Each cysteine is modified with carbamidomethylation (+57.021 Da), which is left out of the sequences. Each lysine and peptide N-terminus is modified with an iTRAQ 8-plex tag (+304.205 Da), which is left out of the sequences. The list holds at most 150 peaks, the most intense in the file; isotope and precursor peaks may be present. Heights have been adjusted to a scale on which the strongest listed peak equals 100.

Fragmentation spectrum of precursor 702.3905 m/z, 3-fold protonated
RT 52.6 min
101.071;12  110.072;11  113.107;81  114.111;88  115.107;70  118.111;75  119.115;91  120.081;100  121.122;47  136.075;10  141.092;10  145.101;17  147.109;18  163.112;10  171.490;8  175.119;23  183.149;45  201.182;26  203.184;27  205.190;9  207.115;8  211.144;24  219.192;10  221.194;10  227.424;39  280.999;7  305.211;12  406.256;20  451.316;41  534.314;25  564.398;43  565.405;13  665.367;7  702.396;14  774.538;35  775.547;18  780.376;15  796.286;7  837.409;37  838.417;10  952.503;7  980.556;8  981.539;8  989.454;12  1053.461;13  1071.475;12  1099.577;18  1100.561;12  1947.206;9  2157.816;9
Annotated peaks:
101.071 → immonium Q
113.107 → reporter ion
114.111 → reporter ion
115.107 → reporter ion
118.111 → reporter ion
119.115 → reporter ion
121.122 → reporter ion
305.211 → whole tag
406.256 → b1
451.316 → y1
534.314 → b2
564.398 → y2
565.405 → y2 13C
665.367 → b3
774.538 → y4
775.547 → y4 13C
780.376 → b4
837.409 → b5
838.417 → b5 13C
1053.461 → b7-H2O
1071.475 → b7
Leading candidate: TQMDGM[Oxidation]SFLPILK
Chance of being right: 99%
PTMs: oxidation on M6
Chemical formula: C80[13C]14H157N21[15N]2O26S2
Mass error: -1.2 ppm
Bond coverage: 9 of 12
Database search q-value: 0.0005
Precursor neutral mass: 2104.150 Da

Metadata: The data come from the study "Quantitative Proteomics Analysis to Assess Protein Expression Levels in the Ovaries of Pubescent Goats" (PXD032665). The sample analysed here came from Capra hircus. Proteins were cut into peptides with trypsin. Measured on Q Exactive HF.